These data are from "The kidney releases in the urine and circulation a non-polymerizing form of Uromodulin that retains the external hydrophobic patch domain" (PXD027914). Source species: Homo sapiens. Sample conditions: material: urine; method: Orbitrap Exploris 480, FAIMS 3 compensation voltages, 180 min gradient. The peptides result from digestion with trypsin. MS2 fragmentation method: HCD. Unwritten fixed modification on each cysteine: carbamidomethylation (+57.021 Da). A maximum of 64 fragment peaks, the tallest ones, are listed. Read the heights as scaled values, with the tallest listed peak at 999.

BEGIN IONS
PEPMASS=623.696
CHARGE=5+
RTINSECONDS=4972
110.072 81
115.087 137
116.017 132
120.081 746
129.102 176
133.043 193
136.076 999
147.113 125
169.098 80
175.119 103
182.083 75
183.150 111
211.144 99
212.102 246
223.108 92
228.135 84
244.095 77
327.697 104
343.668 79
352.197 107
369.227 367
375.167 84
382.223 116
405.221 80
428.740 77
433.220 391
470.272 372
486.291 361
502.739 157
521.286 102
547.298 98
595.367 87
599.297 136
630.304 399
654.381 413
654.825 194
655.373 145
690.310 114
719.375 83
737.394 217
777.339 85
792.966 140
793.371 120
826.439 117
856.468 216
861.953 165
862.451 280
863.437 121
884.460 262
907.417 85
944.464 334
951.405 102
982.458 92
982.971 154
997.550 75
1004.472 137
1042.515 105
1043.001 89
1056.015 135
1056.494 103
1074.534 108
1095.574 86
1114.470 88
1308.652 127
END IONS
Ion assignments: 175.119 y(1); 369.227 y(3); 470.272 y(4); 630.304 y(5); 793.371 y(6); 907.417 y(7); 1004.472 y(8); 502.739 y(8)^2; 944.464 y(16)^2; 433.220 b(3); 690.310 b(5); 777.339 b(6); 951.405 b(8); 1114.470 b(9); 982.458 b(17)^2; 1056.015 b(18)^2; 352.197 y(3)-17; 405.221 a(3); 183.150 internal-LP-28; 211.144 internal-LP; 212.102 internal-PN; 375.167 internal-PNY; 120.081 immonium F; 133.043 immonium C(cam); 136.076 immonium Y
Sequence: RFEPCSSSYLPLRPSEGFPNYCTPPR, 99%
Molecular formula: C138H204N38O41S2 | Theoretical neutral mass: 3113.4488 Da | Protein match: Keratinocyte proline-rich protein (KPRP, Q5T749) | Protein positions: 274-299